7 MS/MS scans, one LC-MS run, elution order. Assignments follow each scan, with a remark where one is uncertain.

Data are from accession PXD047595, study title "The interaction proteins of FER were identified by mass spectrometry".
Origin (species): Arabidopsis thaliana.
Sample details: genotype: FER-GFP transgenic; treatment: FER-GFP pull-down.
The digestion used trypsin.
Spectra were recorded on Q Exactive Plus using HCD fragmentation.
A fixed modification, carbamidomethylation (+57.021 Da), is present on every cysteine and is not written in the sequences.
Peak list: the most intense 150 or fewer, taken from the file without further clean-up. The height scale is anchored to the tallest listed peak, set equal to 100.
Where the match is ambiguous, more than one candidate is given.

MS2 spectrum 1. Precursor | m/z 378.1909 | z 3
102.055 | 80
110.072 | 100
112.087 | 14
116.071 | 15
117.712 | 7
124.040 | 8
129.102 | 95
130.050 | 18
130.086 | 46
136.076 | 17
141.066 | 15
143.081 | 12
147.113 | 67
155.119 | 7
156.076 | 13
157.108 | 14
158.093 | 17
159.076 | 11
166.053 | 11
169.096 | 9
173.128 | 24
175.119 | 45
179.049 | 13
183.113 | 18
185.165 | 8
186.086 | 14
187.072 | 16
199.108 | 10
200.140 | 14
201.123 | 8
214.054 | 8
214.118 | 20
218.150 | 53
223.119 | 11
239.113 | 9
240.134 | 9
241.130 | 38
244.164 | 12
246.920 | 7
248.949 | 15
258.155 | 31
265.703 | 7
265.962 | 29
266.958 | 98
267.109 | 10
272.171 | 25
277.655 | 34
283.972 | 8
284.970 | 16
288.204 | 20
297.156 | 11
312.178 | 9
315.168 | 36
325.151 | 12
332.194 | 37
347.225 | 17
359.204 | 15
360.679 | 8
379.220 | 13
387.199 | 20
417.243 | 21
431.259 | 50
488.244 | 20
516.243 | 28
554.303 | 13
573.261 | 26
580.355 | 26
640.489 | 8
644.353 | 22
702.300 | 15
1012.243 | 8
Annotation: 147.113 = y1 +K | 218.150 = y2 +A | 332.194 = y3 +N | 431.259 = y4 +V | 258.155 = b2 +TR | 387.199 = b3 +E | 516.243 = b4 +E | 573.261 = b5 +G | 702.300 = b6 +E | 129.102 = y1-H2O | 130.086 = y1-NH3 | 200.140 = y2-H2O | 201.123 = y2-NH3 | 315.168 = y3-NH3 | 241.130 = b2-NH3 | 359.204 = a3 | 488.244 = a4 | 102.055 = imm. E | 112.087 = imm. R-NH3
Likeliest peptide: TREEGEVNAK (confidence 0.99)
Chemical formula: C45H77N15O19 | Backbone bonds with an ion: 8 of 9 | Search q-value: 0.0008 | Neutral mass: 1131.551 Da

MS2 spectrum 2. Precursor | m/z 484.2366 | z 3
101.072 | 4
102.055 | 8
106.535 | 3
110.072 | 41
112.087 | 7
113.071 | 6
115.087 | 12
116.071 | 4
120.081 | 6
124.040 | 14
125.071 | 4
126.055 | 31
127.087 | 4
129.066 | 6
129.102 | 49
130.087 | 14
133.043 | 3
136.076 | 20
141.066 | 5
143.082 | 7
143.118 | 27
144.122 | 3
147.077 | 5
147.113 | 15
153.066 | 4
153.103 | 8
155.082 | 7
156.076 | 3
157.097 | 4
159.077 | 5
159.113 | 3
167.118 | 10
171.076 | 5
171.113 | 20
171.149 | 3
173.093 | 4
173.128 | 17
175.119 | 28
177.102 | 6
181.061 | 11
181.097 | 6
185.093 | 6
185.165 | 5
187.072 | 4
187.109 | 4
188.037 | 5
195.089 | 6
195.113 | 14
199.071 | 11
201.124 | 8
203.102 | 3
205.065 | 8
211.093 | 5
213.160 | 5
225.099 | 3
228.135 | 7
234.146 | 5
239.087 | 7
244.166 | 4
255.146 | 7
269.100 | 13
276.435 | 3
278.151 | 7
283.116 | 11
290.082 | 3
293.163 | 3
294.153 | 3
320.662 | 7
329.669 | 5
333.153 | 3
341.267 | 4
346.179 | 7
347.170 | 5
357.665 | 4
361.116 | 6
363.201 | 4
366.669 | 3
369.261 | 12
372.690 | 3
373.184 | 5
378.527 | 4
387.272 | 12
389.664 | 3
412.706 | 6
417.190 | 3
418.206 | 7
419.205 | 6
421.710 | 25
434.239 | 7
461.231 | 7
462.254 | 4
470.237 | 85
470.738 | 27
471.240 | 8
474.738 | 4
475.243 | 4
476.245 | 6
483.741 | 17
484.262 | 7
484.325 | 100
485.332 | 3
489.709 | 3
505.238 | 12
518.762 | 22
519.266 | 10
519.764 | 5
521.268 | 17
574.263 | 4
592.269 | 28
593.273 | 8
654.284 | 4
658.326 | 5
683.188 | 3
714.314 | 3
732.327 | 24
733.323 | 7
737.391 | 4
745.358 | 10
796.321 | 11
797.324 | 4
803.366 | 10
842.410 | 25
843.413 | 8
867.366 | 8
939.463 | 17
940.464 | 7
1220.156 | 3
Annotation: 175.119 = y1 +R | 363.201 = y3 +TS | 434.239 = y4 +A | 521.268 = y5 +S | 658.326 = y6 +H | 329.669 = y6++ | 745.358 = y7 +S | 373.184 = y7++ | 842.410 = y8 +P | 421.710 = y8++ | 939.463 = y9 +P | 470.237 = y9++ | 518.762 = y10++ +P | 378.527 = y11+++ +P | 320.662 = y6-H2O++ | 412.706 = y8-H2O++ | 461.231 = y9-H2O++ | 199.071 = b2-H2O | 102.055 = a1 | 419.205 = PPSH internal | 110.072 = imm. H | 112.087 = imm. R-NH3 | 470.738 = y9++ 13C | 471.240 = y9++ 13C2 | 519.266 = y10++ 13C | 519.764 = y10++ 13C2 | 843.413 = y8 13C | 940.464 = y9 13C
Likeliest peptide: ESTPPPPSHSATSR (confidence 0.99)
Chemical formula: C60H95N19O23 | Backbone bonds with an ion: 10 of 13 | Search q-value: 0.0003 | Neutral mass: 1449.688 Da

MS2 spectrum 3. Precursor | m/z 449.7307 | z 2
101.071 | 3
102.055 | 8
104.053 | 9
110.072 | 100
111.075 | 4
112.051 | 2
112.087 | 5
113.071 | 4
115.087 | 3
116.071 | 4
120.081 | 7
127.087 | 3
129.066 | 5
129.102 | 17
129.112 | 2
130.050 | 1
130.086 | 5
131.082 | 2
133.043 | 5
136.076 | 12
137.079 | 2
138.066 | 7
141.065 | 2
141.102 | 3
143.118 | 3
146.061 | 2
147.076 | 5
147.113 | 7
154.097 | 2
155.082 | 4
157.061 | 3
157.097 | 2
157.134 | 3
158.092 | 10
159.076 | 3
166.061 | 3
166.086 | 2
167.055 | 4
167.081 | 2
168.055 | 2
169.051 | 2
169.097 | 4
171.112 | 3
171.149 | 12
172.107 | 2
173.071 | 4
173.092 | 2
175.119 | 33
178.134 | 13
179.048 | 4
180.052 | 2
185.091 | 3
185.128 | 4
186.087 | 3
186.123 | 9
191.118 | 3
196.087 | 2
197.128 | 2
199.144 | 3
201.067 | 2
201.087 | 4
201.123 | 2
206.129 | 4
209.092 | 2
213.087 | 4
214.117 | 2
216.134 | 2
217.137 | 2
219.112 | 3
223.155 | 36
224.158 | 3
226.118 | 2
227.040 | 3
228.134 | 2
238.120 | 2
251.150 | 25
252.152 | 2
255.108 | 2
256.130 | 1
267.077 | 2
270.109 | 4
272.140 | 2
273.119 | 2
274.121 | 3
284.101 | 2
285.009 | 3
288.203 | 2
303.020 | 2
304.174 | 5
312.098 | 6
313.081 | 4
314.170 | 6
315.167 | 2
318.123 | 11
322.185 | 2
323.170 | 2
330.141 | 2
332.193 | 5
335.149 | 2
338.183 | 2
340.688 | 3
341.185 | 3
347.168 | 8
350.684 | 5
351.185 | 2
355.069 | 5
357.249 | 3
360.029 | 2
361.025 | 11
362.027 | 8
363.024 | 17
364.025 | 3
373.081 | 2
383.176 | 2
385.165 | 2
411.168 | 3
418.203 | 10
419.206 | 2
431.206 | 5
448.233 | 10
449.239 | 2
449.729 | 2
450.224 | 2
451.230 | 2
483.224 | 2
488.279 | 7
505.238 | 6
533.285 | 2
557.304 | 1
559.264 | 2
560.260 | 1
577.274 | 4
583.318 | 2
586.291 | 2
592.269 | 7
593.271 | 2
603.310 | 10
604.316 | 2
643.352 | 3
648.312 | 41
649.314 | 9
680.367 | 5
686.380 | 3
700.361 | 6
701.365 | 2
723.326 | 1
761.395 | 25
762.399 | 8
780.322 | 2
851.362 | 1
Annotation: 175.119 = y1 +R | 335.149 = y2 +C | 577.274 = y4 +EL | 648.312 = y5 +A | 761.395 = y6 +L | 251.150 = b2 +HL | 322.185 = b3 +A | 226.118 = b4++ +E | 158.092 = y1-NH3 | 318.123 = y2-NH3 | 431.206 = y3-NH3 | 559.264 = y4-H2O | 304.174 = b3-H2O | 223.155 = a2 | 449.729 = precursor++ | 157.134 = LA-CO internal | 173.092 = AE-CO internal | 185.128 = LA internal | 201.087 = AE internal | 274.121 = LC internal | 314.170 = LAE internal | 102.055 = imm. E | 110.072 = imm. H | 112.087 = imm. R-NH3 | 129.112 = imm. R | 133.043 = imm. C(cam) | 111.075 = imm. H 13C | 224.158 = a2 13C | 252.152 = b2 13C | 649.314 = y5 13C | 762.399 = y6 13C
Likeliest peptide: HLAELCR (confidence 0.50); alternatively HLAEICR (confidence 0.50)
Neutral mass: 897.447 Da

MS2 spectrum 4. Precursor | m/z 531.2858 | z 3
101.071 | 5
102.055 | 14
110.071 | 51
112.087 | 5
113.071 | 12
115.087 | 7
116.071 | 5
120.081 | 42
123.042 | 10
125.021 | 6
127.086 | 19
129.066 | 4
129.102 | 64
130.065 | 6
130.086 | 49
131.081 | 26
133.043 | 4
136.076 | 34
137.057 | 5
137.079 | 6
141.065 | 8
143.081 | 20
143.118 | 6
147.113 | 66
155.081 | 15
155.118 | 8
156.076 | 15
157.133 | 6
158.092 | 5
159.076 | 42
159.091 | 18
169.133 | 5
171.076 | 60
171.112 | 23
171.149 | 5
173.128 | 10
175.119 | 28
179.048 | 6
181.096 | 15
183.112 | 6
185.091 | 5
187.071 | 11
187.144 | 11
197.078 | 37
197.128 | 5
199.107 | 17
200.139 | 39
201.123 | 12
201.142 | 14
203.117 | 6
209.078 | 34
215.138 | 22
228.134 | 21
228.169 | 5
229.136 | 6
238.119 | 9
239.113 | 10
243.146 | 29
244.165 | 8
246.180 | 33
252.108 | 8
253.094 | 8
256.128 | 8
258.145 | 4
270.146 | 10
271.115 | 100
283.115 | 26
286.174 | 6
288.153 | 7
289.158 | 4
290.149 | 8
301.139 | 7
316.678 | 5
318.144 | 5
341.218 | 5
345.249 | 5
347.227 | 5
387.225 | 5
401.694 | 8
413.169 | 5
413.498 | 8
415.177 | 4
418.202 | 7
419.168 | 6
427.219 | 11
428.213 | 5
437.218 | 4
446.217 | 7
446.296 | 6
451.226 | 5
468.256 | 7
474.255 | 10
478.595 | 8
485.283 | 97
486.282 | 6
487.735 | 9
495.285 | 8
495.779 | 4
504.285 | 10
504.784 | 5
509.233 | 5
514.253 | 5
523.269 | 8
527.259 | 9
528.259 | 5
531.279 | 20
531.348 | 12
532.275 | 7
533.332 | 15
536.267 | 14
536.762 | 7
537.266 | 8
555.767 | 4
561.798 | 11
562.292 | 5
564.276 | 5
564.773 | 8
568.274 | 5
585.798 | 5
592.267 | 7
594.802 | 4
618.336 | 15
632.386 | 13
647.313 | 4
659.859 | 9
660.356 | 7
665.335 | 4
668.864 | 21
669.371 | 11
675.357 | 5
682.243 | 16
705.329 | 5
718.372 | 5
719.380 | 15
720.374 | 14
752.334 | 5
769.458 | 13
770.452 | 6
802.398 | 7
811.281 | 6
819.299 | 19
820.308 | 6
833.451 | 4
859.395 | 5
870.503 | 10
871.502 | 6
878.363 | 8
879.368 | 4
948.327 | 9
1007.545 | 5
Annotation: 147.113 = y1 +K | 246.180 = y2 +V | 345.249 = y3 +V | 173.128 = y3++ | 446.296 = y4 +T | 533.332 = y5 +S | 769.458 = y7 +HV | 870.503 = y8 +T | 504.285 = y9++ +H | 561.798 = y10++ +D | 618.336 = y11++ +L | 668.864 = y12++ +T | 478.595 = y13+++ +P | 159.076 = b2 +TG | 256.128 = b3 +P | 129.102 = y1-H2O | 130.086 = y1-NH3 | 228.169 = y2-H2O | 215.138 = y4-NH3++ | 495.285 = y9-H2O++ | 659.859 = y12-H2O++ | 141.065 = b2-H2O | 238.119 = b3-H2O | 564.773 = b11-H2O++ | 131.081 = a2 | 228.134 = a3 | 270.146 = VST-H2O internal | 288.153 = VST internal | 387.225 = VSTV internal | 427.219 = PTLD internal | 564.276 = PTLDH internal | 110.071 = imm. H | 229.136 = a3 13C | 504.784 = y9++ 13C | 660.356 = y12-H2O++ 13C | 669.371 = y12++ 13C | 871.502 = y8 13C
Likeliest peptide: TGPTLDHTHVSTVVK (confidence 0.99)
Chemical formula: C69H114N20O23 | Backbone bonds with an ion: 12 of 14 | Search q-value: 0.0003 | Neutral mass: 1590.836 Da

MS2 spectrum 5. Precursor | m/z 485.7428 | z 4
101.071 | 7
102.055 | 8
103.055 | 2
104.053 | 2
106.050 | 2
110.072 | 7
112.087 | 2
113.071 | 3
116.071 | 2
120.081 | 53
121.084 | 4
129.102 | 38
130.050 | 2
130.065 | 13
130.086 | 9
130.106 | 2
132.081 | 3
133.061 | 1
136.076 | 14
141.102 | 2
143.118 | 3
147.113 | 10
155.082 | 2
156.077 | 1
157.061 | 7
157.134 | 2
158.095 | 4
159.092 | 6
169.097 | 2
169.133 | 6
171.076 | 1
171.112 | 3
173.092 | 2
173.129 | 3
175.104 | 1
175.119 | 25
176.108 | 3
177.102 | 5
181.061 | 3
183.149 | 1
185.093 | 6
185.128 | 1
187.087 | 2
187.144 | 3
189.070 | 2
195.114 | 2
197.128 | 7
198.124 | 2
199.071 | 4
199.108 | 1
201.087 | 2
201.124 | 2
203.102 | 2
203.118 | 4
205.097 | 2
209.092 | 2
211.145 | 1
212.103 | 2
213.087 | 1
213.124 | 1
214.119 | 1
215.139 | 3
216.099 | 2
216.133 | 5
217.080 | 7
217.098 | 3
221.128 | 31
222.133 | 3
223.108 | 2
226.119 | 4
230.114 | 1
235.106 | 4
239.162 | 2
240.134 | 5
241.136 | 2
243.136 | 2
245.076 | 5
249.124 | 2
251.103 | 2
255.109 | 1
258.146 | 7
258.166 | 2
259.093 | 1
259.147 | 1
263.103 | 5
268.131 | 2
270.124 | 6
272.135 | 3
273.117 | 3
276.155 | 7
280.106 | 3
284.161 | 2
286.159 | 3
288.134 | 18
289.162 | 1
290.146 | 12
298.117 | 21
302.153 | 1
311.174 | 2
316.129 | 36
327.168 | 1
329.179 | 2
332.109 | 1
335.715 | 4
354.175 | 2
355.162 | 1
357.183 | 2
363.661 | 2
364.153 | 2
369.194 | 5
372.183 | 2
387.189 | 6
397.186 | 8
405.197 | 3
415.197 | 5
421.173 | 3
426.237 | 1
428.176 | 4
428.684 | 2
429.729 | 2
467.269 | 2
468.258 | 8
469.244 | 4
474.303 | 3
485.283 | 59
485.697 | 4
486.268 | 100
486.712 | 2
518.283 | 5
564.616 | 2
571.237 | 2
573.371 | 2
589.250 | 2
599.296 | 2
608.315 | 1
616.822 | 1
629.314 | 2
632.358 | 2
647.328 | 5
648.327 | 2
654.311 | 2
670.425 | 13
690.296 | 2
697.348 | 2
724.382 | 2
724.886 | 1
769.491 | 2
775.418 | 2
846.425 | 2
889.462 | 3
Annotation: 147.113 = y1 +K | 276.155 = y2 +E | 405.197 = y3 +E | 203.102 = y3++ | 518.283 = y4 +I | 647.328 = y5 +E | 775.418 = y6 +K | 889.462 = y7 +N | 616.822 = y10++ +ETI | 724.382 = y12++ +SK | 846.425 = y14++ +DE | 564.616 = y14+++ | 249.124 = b2 +TF | 364.153 = b3 +D | 129.102 = y1-H2O | 130.086 = y1-NH3 | 258.146 = y2-H2O | 387.189 = y3-H2O | 629.314 = y5-H2O | 608.315 = y10-NH3++ | 221.128 = a2 | 311.174 = TIN-H2O internal | 329.179 = TIN internal | 332.109 = DES internal | 102.055 = imm. E | 120.081 = imm. F | 121.084 = imm. F 13C | 222.133 = a2 13C | 259.147 = y2-H2O 13C | 648.327 = y5 13C | 724.886 = y12++ 13C
Likeliest peptide: TFDESKETINKEIEEK (confidence 0.99)
Chemical formula: C83H134N20O33 | Backbone bonds with an ion: 11 of 15 | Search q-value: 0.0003 | Neutral mass: 1938.942 Da

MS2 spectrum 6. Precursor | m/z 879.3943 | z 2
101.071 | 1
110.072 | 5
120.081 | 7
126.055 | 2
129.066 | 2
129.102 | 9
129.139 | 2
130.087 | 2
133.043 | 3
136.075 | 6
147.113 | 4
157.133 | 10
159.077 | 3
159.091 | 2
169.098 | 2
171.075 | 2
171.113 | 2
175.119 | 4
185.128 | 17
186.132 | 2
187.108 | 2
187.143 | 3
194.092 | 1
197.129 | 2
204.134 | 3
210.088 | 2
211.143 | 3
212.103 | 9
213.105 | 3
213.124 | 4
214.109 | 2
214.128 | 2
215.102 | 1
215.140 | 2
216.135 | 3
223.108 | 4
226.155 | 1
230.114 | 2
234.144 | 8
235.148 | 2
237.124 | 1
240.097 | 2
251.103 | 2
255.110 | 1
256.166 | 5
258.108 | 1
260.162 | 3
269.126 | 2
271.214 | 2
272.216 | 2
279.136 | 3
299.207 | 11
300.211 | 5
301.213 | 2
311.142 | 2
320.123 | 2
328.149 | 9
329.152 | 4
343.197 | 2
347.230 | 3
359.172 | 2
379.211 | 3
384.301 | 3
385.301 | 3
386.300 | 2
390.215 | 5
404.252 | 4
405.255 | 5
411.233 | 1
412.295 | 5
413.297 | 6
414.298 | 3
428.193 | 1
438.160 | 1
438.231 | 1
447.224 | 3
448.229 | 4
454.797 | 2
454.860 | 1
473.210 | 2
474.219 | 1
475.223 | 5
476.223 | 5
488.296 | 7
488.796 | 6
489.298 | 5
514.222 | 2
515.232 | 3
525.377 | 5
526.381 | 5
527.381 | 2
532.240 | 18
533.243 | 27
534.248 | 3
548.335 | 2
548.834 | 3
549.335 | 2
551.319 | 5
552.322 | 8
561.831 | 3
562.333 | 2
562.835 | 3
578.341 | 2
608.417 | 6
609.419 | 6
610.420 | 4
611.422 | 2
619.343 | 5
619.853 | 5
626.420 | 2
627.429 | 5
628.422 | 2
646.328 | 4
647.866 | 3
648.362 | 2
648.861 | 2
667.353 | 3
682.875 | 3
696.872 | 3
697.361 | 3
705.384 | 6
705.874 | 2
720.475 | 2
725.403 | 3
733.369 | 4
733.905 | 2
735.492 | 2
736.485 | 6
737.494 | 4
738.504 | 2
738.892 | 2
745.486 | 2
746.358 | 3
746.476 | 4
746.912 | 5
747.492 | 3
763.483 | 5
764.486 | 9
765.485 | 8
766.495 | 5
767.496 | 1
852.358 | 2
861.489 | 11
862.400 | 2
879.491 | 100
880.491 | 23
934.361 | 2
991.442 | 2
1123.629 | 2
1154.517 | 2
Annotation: 147.113 = y1 +K | 204.134 = y2 +G | 390.215 = y3 +W | 733.369 = y6 +NTQ | 862.400 = y7 +E | 991.442 = y8 +E | 1154.517 = y9 +Y | 185.128 = b2 +AL | 256.166 = b3 +A | 343.197 = b4 +S | 129.102 = y1-H2O | 130.087 = y1-NH3 | 187.108 = y2-NH3 | 157.133 = a2 | 101.071 = imm. Q | 133.043 = imm. C(cam) | 136.075 = imm. Y | 159.091 = imm. W | 186.132 = b2 13C
Likeliest peptide: ALASCTYEENTQWGK (confidence 0.99)
Chemical formula: C75H112N20O27S | Backbone bonds with an ion: 10 of 14 | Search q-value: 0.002 | Neutral mass: 1756.774 Da

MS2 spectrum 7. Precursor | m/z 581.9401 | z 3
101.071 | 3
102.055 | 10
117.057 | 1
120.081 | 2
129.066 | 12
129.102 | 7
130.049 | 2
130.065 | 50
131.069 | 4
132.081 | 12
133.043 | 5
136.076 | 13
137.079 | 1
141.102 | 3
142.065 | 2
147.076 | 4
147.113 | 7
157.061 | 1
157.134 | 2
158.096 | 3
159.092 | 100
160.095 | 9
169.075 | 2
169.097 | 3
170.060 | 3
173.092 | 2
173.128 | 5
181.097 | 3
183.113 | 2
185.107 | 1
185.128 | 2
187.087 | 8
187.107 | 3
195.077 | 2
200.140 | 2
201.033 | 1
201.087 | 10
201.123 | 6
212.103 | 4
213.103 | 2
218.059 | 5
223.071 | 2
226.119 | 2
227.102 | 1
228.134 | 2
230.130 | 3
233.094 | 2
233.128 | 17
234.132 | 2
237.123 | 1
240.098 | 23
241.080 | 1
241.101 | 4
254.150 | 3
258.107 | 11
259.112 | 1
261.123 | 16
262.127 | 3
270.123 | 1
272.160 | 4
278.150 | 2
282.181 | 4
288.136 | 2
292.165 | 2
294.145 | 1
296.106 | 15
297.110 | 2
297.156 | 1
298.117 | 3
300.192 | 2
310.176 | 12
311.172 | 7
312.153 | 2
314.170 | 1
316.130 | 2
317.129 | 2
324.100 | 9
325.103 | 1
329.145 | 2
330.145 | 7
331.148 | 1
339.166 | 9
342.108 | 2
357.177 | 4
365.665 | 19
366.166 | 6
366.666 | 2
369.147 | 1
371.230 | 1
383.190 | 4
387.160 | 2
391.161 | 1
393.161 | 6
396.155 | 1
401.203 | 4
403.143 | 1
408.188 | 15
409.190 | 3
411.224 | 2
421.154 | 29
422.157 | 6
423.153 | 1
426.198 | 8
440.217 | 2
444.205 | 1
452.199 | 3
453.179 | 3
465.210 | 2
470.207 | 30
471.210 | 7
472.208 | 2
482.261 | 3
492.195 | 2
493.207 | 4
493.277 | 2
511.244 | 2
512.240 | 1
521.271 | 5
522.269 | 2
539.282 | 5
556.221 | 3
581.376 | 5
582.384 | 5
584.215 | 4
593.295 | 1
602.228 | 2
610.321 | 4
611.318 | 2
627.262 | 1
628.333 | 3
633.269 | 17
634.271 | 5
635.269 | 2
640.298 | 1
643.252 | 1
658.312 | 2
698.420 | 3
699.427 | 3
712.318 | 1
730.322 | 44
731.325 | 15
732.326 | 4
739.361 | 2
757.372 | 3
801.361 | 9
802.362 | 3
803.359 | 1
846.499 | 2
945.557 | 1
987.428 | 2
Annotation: 147.113 = y1 +K | 310.176 = y2 +Y | 470.207 = y3 +C | 633.269 = y4 +Y | 730.322 = y5 +P | 365.665 = y5++ | 801.361 = y6 +A | 258.107 = b2 +EQ | 357.177 = b3 +V | 444.205 = b4 +S | 628.333 = b6 +LA | 757.372 = b7 +E | 129.102 = y1-H2O | 292.165 = y2-H2O | 147.076 = y2-NH3++ | 452.199 = y3-H2O | 453.179 = y3-NH3 | 240.098 = b2-H2O | 241.080 = b2-NH3 | 339.166 = b3-H2O | 426.198 = b4-H2O | 539.282 = b5-H2O | 610.321 = b6-H2O | 739.361 = b7-H2O | 102.055 = a1 | 141.102 = AP-CO internal | 157.134 = LA-CO internal | 169.097 = AP internal | 173.092 = AE-CO internal | 173.128 = SL-CO internal | 183.113 = SL-H2O internal | 185.128 = LA internal | 187.107 = VS internal | 200.140 = QV-CO internal | 201.087 = AE internal | 201.123 = SL internal | 228.134 = QV internal | 233.128 = PY-CO internal | 254.150 = SLA-H2O internal | 261.123 = PY internal | 272.160 = SLA internal | 282.181 = VSL-H2O internal | 288.136 = EW-CO internal | 296.106 = YC-CO internal | 298.117 = EW-H2O internal | 300.192 = VSL internal | 314.170 = LAE internal | 316.130 = EW internal | 324.100 = YC internal | 371.230 = VSLA internal | 401.203 = SLAE internal | 421.154 = PYC internal | 492.195 = APYC internal | 584.215 = PYCY internal | 101.071 = imm. Q | 133.043 = imm. C(cam) | 136.076 = imm. Y | 159.092 = imm. W | 137.079 = imm. Y 13C | 160.095 = imm. W 13C | 234.132 = PY-CO internal 13C | 241.101 = b2-H2O 13C | 259.112 = b2 13C | 262.127 = PY internal 13C | 297.110 = YC-CO internal 13C | 325.103 = YC internal 13C | 366.166 = y5++ 13C | 366.666 = y5++ 13C2 | 422.157 = PYC internal 13C | 471.210 = y3 13C | 634.271 = y4 13C | 635.269 = y4 13C2 | 731.325 = y5 13C | 732.326 = y5 13C2 | 802.362 = y6 13C | 803.359 = y6 13C2
Likeliest peptide: EQVSLAEWAPYCYK (confidence 0.99)
Chemical formula: C80H114N18O24S | Backbone bonds with an ion: 11 of 13 | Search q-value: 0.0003 | Neutral mass: 1742.798 Da